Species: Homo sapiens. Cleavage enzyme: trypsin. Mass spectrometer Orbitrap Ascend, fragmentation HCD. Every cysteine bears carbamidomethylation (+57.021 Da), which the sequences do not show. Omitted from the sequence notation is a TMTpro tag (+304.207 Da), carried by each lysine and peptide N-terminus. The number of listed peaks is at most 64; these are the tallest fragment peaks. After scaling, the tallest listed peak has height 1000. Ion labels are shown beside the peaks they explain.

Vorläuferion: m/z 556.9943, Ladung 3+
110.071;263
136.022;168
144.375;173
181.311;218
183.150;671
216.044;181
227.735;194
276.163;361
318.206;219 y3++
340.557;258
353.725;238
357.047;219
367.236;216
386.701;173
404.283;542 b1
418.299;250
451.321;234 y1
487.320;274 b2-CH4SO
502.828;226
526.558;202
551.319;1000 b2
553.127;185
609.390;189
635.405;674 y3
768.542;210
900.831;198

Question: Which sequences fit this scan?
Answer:
#1 VM(+15.99)PICLPSK 0.95

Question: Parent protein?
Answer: Haptoglobin (HP, P00738), residues 262 to 270 (not unique: other genes encoding it, 1).

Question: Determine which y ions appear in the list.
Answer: y1 and y3.